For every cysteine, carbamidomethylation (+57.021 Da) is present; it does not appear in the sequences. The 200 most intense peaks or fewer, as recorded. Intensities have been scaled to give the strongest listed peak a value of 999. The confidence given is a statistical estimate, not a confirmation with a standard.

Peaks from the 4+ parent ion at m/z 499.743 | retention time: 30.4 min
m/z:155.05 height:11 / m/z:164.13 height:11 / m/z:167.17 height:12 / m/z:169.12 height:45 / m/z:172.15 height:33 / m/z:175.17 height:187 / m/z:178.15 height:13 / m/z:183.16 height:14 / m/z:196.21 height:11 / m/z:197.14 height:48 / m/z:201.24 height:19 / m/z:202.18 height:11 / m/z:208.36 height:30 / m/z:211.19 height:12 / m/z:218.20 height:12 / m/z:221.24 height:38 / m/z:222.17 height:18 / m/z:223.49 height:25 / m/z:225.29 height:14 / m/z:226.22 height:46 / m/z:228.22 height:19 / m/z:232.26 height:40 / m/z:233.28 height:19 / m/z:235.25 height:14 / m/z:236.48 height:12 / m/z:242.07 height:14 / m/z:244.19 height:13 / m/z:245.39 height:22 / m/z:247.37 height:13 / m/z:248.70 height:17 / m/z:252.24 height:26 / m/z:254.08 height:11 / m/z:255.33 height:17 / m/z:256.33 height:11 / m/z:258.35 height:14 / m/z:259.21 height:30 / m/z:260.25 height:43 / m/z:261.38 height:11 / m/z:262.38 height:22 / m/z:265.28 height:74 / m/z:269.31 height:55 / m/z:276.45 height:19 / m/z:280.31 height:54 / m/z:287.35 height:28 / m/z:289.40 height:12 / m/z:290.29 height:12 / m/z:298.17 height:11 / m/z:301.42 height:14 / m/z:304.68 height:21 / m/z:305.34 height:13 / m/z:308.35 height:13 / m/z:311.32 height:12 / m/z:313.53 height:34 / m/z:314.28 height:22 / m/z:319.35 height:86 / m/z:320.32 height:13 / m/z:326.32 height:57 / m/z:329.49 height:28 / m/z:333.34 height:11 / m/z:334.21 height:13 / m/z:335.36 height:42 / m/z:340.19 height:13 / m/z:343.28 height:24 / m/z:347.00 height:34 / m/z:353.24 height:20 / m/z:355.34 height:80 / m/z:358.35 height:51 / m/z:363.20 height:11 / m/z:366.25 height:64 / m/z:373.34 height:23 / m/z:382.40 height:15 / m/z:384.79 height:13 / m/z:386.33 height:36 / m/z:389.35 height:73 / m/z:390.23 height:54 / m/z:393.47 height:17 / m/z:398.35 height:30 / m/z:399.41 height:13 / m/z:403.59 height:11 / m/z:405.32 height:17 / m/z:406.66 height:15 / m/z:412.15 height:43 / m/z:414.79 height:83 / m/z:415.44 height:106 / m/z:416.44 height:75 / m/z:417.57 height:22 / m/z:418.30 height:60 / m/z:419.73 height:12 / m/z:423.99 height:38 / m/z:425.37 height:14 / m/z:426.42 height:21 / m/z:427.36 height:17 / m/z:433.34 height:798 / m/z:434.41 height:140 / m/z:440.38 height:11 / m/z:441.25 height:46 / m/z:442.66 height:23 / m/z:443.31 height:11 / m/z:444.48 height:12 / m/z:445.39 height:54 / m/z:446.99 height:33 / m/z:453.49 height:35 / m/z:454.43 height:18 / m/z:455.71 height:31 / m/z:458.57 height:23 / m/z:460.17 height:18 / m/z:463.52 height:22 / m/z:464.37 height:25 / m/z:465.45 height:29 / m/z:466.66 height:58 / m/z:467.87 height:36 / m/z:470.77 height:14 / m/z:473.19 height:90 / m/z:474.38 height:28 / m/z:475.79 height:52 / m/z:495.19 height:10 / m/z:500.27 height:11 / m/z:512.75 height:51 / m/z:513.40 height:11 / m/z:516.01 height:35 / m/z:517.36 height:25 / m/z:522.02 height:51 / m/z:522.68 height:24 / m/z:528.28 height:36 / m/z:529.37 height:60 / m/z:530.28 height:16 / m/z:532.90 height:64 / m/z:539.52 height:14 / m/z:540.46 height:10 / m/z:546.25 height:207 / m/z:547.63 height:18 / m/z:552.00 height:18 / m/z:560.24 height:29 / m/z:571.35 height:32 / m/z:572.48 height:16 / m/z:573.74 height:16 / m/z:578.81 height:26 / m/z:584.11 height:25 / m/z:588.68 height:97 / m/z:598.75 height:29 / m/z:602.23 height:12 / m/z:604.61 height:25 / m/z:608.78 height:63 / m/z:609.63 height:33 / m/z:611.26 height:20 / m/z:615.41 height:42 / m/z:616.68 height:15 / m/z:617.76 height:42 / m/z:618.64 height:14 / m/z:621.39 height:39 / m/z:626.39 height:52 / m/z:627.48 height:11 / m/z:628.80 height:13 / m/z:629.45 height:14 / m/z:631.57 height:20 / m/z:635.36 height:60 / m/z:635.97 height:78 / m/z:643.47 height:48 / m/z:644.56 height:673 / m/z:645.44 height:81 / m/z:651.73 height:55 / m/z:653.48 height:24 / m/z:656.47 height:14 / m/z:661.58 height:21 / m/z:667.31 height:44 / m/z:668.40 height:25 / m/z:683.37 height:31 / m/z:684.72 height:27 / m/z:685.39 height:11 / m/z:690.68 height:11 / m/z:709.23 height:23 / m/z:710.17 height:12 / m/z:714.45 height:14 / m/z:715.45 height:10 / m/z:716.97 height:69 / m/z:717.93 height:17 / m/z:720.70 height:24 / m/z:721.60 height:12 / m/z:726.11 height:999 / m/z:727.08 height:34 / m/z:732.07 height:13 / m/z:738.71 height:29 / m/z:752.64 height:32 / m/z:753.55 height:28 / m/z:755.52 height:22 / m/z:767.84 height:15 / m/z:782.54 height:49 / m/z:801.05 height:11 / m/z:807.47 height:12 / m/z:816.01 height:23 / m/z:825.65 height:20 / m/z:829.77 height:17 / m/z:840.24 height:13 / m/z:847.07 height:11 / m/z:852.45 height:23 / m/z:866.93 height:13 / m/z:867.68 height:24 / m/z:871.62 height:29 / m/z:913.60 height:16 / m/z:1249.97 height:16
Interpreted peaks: 175.17 -> y1, 232.26 -> y2, 319.35 -> y3, 433.34 -> y4, 546.25 -> y5, 355.34 -> y6++, 726.11 -> b12++, 415.44 -> y4-H2O or a4, 644.56 -> b11++ or b6, 434.41 -> y4 13C
Proposed peptide: EANKNSKWEEAYINSGR, probability 99%
Mods: none; Chemical formula: C85H130N26O30; Share of listed intensity explained: 39%; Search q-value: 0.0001; Organism: Sus scrofa; Neutral mass: 1994.943 Da; Residues whose order the peaks leave open: E1-A11

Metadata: Sample organism: Sus scrofa domesticus. SDS protein extraction, SDS-PAGE (4-20%) cut into 20 bands, in-gel digestion, C18 zip-tip cleanup; nanoLC (PepMap C18 50 cm, 90 min gradient) on LTQ Orbitrap Velos, positive DDA top-20 CID. Experimental condition: strain: Pietrain; material: epididymal spermatozoa; health: mature fertile; fraction: gel band 14; extract: SDS extraction, SDS-PAGE in-gel tryptic digest. Digestion of the proteins employed trypsin. Mass spectrometer: LTQ Orbitrap Velos. Fragmentation method: CID. Low-resolution MS/MS; allow 0.5 m/z on fragment masses.